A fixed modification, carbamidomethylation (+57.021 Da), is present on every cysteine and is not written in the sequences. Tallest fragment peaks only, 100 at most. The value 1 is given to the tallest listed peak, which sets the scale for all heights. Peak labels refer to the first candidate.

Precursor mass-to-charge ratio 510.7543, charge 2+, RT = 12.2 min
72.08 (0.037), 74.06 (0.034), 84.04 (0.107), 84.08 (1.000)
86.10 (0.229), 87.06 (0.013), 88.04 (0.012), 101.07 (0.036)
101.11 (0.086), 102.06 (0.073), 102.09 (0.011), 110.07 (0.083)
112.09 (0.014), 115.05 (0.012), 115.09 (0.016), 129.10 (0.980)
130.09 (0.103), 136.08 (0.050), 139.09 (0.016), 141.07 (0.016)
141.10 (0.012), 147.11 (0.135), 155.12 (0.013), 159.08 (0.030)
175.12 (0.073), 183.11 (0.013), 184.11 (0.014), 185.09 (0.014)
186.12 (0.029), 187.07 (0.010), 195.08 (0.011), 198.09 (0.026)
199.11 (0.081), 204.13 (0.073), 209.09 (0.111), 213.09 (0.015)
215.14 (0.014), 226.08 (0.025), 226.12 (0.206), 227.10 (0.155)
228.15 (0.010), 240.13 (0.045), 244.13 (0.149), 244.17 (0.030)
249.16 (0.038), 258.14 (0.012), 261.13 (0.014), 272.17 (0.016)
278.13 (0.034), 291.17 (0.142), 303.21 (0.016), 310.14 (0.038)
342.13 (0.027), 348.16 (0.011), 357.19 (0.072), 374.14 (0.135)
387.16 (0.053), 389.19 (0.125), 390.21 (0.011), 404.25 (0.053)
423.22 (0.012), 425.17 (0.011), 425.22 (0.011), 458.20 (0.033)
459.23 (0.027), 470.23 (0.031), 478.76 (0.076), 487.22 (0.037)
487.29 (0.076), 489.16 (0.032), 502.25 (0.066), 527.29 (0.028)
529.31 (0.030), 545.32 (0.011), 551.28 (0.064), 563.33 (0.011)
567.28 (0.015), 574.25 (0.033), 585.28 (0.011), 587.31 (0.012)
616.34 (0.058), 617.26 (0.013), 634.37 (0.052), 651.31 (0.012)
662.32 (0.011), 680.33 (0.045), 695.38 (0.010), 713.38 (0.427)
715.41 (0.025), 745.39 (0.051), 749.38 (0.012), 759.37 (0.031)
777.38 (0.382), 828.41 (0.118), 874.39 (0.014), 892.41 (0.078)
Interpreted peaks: immonium K-NH3 = 84.08; y1-H2O = 129.10; y7-CH4SO = 713.38; y7 = 777.38; immonium L/I = 86.10; b2-H2O = 226.12; b2-NH3 = 227.10; b2 = 244.13; y3 = 291.17; y1 = 147.11; PEM[Oxidation] internal = 374.14; y7^2 = 389.19; y8-CH4SO = 828.41; immonium E-H2O = 84.04; y1-NH3 = 130.09; a1 = 101.11; y8 = 892.41; y5-CH4SO = 487.29; prec-CH4SO^2 = 478.76; y2 = 204.13; immonium E = 102.06; y7-CH4SO^2 = 357.19; y5 = 551.28; y4 = 404.25; y6 = 680.33; ISG-H2O internal = 240.13; PEM[Oxidation]I internal = 487.22; PEM[Oxidation]IS internal = 574.25; DPEM[Oxidation] internal = 489.16; y7-H2O = 759.37; y2-H2O = 186.12; DPE internal = 342.13; b8 = 874.39; b5 = 617.26; ISG internal = 258.14; immonium D = 88.04; M[Oxidation]IS internal = 348.16; y6-H2O = 662.32
Rank 1: KDPEM[Oxidation]ISGK - 99%
Mods: oxidation on M5
Calculated mass: 1019.4957 Da
Intensity explained: 77%
From protein: Mitochondrial pyruvate carrier-like protein,Mitochondrial pyruvate carrier 1,Probable mitochondrial pyruvate carrier 1 (MEDL_38706, A0A8S3T180)
Neutral mass: 1019.494 Da
Stretches of unproven order: none

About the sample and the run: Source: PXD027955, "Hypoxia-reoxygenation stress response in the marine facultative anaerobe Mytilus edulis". Sample from Mytilus edulis. Digestive gland mitochondria; Pro-Q Diamond phosphoprotein enrichment; short SDS-PAGE, in-gel reduction, alkylation, trypsin digestion, StageTip cleanup; nano-LC reversed phase ESI-MS/MS on Q Exactive Plus, label-free. Experimental condition: material: digestive gland mitochondria; extract: phosphoprotein enrichment; treatment: hypoxia-reoxygenation (10 min anoxia, 15 min reoxygenation). Proteins were cut into peptides with trypsin.